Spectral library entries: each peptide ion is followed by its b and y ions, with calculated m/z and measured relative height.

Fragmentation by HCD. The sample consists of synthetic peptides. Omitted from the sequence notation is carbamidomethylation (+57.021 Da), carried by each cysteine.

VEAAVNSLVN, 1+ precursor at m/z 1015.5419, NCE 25
mz = 229.118 RelativeIntensity = 50 ann = b2;
mz = 300.155 RelativeIntensity = 90 ann = b3;
mz = 345.213 RelativeIntensity = 50 ann = y3;
mz = 371.193 RelativeIntensity = 370 ann = b4;
mz = 432.245 RelativeIntensity = 40 ann = y4;
mz = 470.261 RelativeIntensity = 350 ann = b5;
mz = 546.288 RelativeIntensity = 240 ann = y5;
mz = 584.304 RelativeIntensity = 250 ann = b6;
mz = 645.357 RelativeIntensity = 100 ann = y6;
mz = 671.336 RelativeIntensity = 340 ann = b7;
mz = 784.420 RelativeIntensity = 999 ann = b8;
mz = 787.431 RelativeIntensity = 70 ann = y8;
mz = 883.488 RelativeIntensity = 629 ann = b9

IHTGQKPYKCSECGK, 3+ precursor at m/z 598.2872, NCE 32
mz = 147.113 RelativeIntensity = 40 ann = y1;
mz = 204.134 RelativeIntensity = 50 ann = y2;
mz = 251.150 RelativeIntensity = 689 ann = b2;
mz = 352.198 RelativeIntensity = 80 ann = b3;
mz = 364.165 RelativeIntensity = 90 ann = y3;
mz = 564.744 RelativeIntensity = 70 ann = y9^2;
mz = 580.240 RelativeIntensity = 50 ann = y5;
mz = 628.792 RelativeIntensity = 70 ann = y10^2;
mz = 721.332 RelativeIntensity = 220 ann = y12^2;
mz = 740.270 RelativeIntensity = 140 ann = y6;
mz = 771.856 RelativeIntensity = 999 ann = y13^2;
mz = 868.365 RelativeIntensity = 40 ann = y7;
mz = 1031.428 RelativeIntensity = 50 ann = y8;
mz = 1128.481 RelativeIntensity = 330 ann = y9

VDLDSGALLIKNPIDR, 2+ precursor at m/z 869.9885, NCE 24
mz = 175.119 RelativeIntensity = 200 ann = y1;
mz = 500.283 RelativeIntensity = 300 ann = y4;
mz = 614.326 RelativeIntensity = 400 ann = y5;
mz = 648.885 RelativeIntensity = 599 ann = y12^2;
mz = 658.304 RelativeIntensity = 200 ann = b7;
mz = 706.399 RelativeIntensity = 100 ann = y13^2;
mz = 742.421 RelativeIntensity = 500 ann = y6;
mz = 762.941 RelativeIntensity = 999 ann = y14^2;
mz = 771.388 RelativeIntensity = 200 ann = b8;
mz = 820.454 RelativeIntensity = 200 ann = y15^2;
mz = 855.505 RelativeIntensity = 500 ann = y7;
mz = 884.472 RelativeIntensity = 300 ann = b9;
mz = 968.589 RelativeIntensity = 400 ann = y8;
mz = 997.556 RelativeIntensity = 200 ann = b10;
mz = 1081.673 RelativeIntensity = 200 ann = y9;
mz = 1209.731 RelativeIntensity = 100 ann = y11;
mz = 1296.763 RelativeIntensity = 100 ann = y12;
mz = 1564.858 RelativeIntensity = 200 ann = b15

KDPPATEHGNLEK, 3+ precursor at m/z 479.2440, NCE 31
mz = 147.113 RelativeIntensity = 120 ann = y1;
mz = 244.129 RelativeIntensity = 120 ann = b2;
mz = 276.155 RelativeIntensity = 30 ann = y2;
mz = 341.182 RelativeIntensity = 20 ann = b3;
mz = 349.185 RelativeIntensity = 100 ann = y6^2;
mz = 389.239 RelativeIntensity = 20 ann = y3;
mz = 464.230 RelativeIntensity = 20 ann = y8^2;
mz = 499.749 RelativeIntensity = 20 ann = y9^2;
mz = 503.282 RelativeIntensity = 10 ann = y4;
mz = 509.272 RelativeIntensity = 30 ann = b5;
mz = 524.246 RelativeIntensity = 110 ann = b10^2;
mz = 548.275 RelativeIntensity = 320 ann = y10^2;
mz = 560.304 RelativeIntensity = 120 ann = y5;
mz = 580.788 RelativeIntensity = 30 ann = b11^2;
mz = 596.801 RelativeIntensity = 999 ann = y11^2;
mz = 610.320 RelativeIntensity = 20 ann = b6;
mz = 645.310 RelativeIntensity = 40 ann = b12^2;
mz = 654.315 RelativeIntensity = 60 ann = y12^2;
mz = 697.363 RelativeIntensity = 80 ann = y6;
mz = 739.362 RelativeIntensity = 40 ann = b7;
mz = 826.405 RelativeIntensity = 30 ann = y7;
mz = 927.453 RelativeIntensity = 40 ann = y8;
mz = 998.490 RelativeIntensity = 40 ann = y9;
mz = 1047.485 RelativeIntensity = 30 ann = b10;
mz = 1095.543 RelativeIntensity = 120 ann = y10

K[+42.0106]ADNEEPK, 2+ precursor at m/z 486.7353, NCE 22
mz = 147.113 RelativeIntensity = 90 ann = y1;
mz = 242.150 RelativeIntensity = 519 ann = b2;
mz = 244.166 RelativeIntensity = 759 ann = y2;
mz = 357.177 RelativeIntensity = 120 ann = b3;
mz = 616.294 RelativeIntensity = 130 ann = y5;
mz = 729.305 RelativeIntensity = 440 ann = b6;
mz = 731.321 RelativeIntensity = 999 ann = y6;
mz = 802.358 RelativeIntensity = 410 ann = y7

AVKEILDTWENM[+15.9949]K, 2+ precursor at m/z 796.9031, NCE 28
mz = 147.113 RelativeIntensity = 62 ann = y1;
mz = 171.113 RelativeIntensity = 62 ann = b2;
mz = 294.148 RelativeIntensity = 94 ann = y2;
mz = 299.208 RelativeIntensity = 156 ann = b3;
mz = 408.191 RelativeIntensity = 219 ann = y3;
mz = 428.250 RelativeIntensity = 531 ann = b4;
mz = 537.234 RelativeIntensity = 125 ann = y4;
mz = 541.334 RelativeIntensity = 375 ann = b5;
mz = 654.419 RelativeIntensity = 250 ann = b6;
mz = 711.850 RelativeIntensity = 999 ann = y11^2;
mz = 723.313 RelativeIntensity = 187 ann = y5;
mz = 761.385 RelativeIntensity = 94 ann = y12^2;
mz = 769.445 RelativeIntensity = 187 ann = b7;
mz = 824.361 RelativeIntensity = 312 ann = y6;
mz = 870.493 RelativeIntensity = 62 ann = b8;
mz = 939.388 RelativeIntensity = 531 ann = y7;
mz = 1052.472 RelativeIntensity = 687 ann = y8;
mz = 1165.556 RelativeIntensity = 406 ann = y9;
mz = 1185.615 RelativeIntensity = 62 ann = b10;
mz = 1294.598 RelativeIntensity = 406 ann = y10;
mz = 1422.693 RelativeIntensity = 62 ann = y11

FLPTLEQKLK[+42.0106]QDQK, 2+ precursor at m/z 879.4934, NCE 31
mz = 147.113 RelativeIntensity = 20 ann = y1;
mz = 261.160 RelativeIntensity = 50 ann = b2;
mz = 275.171 RelativeIntensity = 120 ann = y2;
mz = 390.198 RelativeIntensity = 50 ann = y3;
mz = 518.257 RelativeIntensity = 40 ann = y4;
mz = 650.367 RelativeIntensity = 60 ann = y10^2;
mz = 688.362 RelativeIntensity = 110 ann = y5;
mz = 700.891 RelativeIntensity = 40 ann = y11^2;
mz = 749.417 RelativeIntensity = 999 ann = y12^2;
mz = 801.446 RelativeIntensity = 110 ann = y6;
mz = 805.959 RelativeIntensity = 50 ann = y13^2;
mz = 929.541 RelativeIntensity = 70 ann = y7;
mz = 1057.600 RelativeIntensity = 70 ann = y8;
mz = 1186.643 RelativeIntensity = 110 ann = y9;
mz = 1299.727 RelativeIntensity = 60 ann = y10;
mz = 1400.774 RelativeIntensity = 50 ann = y11;
mz = 1497.827 RelativeIntensity = 120 ann = y12

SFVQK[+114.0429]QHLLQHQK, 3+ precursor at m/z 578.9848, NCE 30
mz = 147.113 RelativeIntensity = 80 ann = y1;
mz = 235.108 RelativeIntensity = 480 ann = b2;
mz = 275.171 RelativeIntensity = 80 ann = y2;
mz = 334.176 RelativeIntensity = 60 ann = b3;
mz = 412.230 RelativeIntensity = 100 ann = y3;
mz = 452.262 RelativeIntensity = 30 ann = y7^2;
mz = 462.235 RelativeIntensity = 110 ann = b4;
mz = 516.291 RelativeIntensity = 20 ann = y8^2;
mz = 540.289 RelativeIntensity = 60 ann = y4;
mz = 541.791 RelativeIntensity = 10 ann = b8^2;
mz = 598.333 RelativeIntensity = 10 ann = b9^2;
mz = 637.360 RelativeIntensity = 270 ann = y9^2;
mz = 653.373 RelativeIntensity = 100 ann = y5;
mz = 701.389 RelativeIntensity = 320 ann = y10^2;
mz = 730.891 RelativeIntensity = 10 ann = b11^2;
mz = 750.923 RelativeIntensity = 999 ann = y11^2;
mz = 766.457 RelativeIntensity = 70 ann = y6;
mz = 824.458 RelativeIntensity = 30 ann = y12^2;
mz = 903.516 RelativeIntensity = 90 ann = y7;
mz = 1031.574 RelativeIntensity = 30 ann = y8;
mz = 1273.712 RelativeIntensity = 20 ann = y9

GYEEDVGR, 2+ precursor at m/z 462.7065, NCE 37
mz = 175.119 RelativeIntensity = 230 ann = y1;
mz = 221.092 RelativeIntensity = 210 ann = b2;
mz = 232.140 RelativeIntensity = 300 ann = y2;
mz = 331.209 RelativeIntensity = 999 ann = y3;
mz = 446.236 RelativeIntensity = 360 ann = y4;
mz = 575.278 RelativeIntensity = 400 ann = y5;
mz = 693.273 RelativeIntensity = 10 ann = b6;
mz = 704.321 RelativeIntensity = 619 ann = y6

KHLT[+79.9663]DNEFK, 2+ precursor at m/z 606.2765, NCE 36
mz = 147.113 RelativeIntensity = 763 ann = y1;
mz = 266.161 RelativeIntensity = 348 ann = b2;
mz = 294.181 RelativeIntensity = 999 ann = y2;
mz = 379.245 RelativeIntensity = 213 ann = b3;
mz = 423.224 RelativeIntensity = 90 ann = y3;
mz = 537.267 RelativeIntensity = 326 ann = y4;
mz = 542.229 RelativeIntensity = 202 ann = y8^2;
mz = 652.294 RelativeIntensity = 281 ann = y5;
mz = 675.286 RelativeIntensity = 112 ann = b5;
mz = 918.372 RelativeIntensity = 112 ann = b7

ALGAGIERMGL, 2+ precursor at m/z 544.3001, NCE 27
mz = 132.102 RelativeIntensity = 90 ann = y1;
mz = 185.128 RelativeIntensity = 320 ann = b2;
mz = 189.123 RelativeIntensity = 50 ann = y2;
mz = 242.150 RelativeIntensity = 250 ann = b3;
mz = 313.187 RelativeIntensity = 90 ann = b4;
mz = 320.164 RelativeIntensity = 20 ann = y3;
mz = 370.208 RelativeIntensity = 50 ann = b5;
mz = 388.210 RelativeIntensity = 30 ann = y7^2;
mz = 423.729 RelativeIntensity = 30 ann = y8^2;
mz = 452.239 RelativeIntensity = 100 ann = y9^2;
mz = 476.265 RelativeIntensity = 50 ann = y4;
mz = 483.293 RelativeIntensity = 30 ann = b6;
mz = 508.781 RelativeIntensity = 60 ann = y10^2;
mz = 605.308 RelativeIntensity = 280 ann = y5;
mz = 718.392 RelativeIntensity = 70 ann = y6;
mz = 775.413 RelativeIntensity = 569 ann = y7;
mz = 846.450 RelativeIntensity = 130 ann = y8;
mz = 899.477 RelativeIntensity = 30 ann = b9;
mz = 903.472 RelativeIntensity = 999 ann = y9;
mz = 956.498 RelativeIntensity = 40 ann = b10;
mz = 1016.556 RelativeIntensity = 30 ann = y10

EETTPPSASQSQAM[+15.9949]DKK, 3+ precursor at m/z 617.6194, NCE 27
mz = 147.113 RelativeIntensity = 10 ann = y1;
mz = 259.092 RelativeIntensity = 50 ann = b2;
mz = 275.208 RelativeIntensity = 40 ann = y2;
mz = 360.140 RelativeIntensity = 10 ann = b3;
mz = 608.307 RelativeIntensity = 10 ann = y5;
mz = 647.309 RelativeIntensity = 100 ann = y12^2;
mz = 695.835 RelativeIntensity = 999 ann = y13^2;
mz = 746.359 RelativeIntensity = 80 ann = y14^2;
mz = 796.883 RelativeIntensity = 100 ann = y15^2;
mz = 1293.610 RelativeIntensity = 10 ann = y12

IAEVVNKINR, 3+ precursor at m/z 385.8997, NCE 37
mz = 175.119 RelativeIntensity = 450 ann = y1;
mz = 185.128 RelativeIntensity = 130 ann = b2;
mz = 265.674 RelativeIntensity = 50 ann = y4^2;
mz = 289.162 RelativeIntensity = 210 ann = y2;
mz = 314.171 RelativeIntensity = 50 ann = b3;
mz = 322.696 RelativeIntensity = 140 ann = y5^2;
mz = 372.230 RelativeIntensity = 70 ann = y6^2;
mz = 402.246 RelativeIntensity = 440 ann = y3;
mz = 421.764 RelativeIntensity = 60 ann = y7^2;
mz = 530.341 RelativeIntensity = 380 ann = y4;
mz = 644.384 RelativeIntensity = 999 ann = y5;
mz = 743.452 RelativeIntensity = 899 ann = y6;
mz = 842.521 RelativeIntensity = 360 ann = y7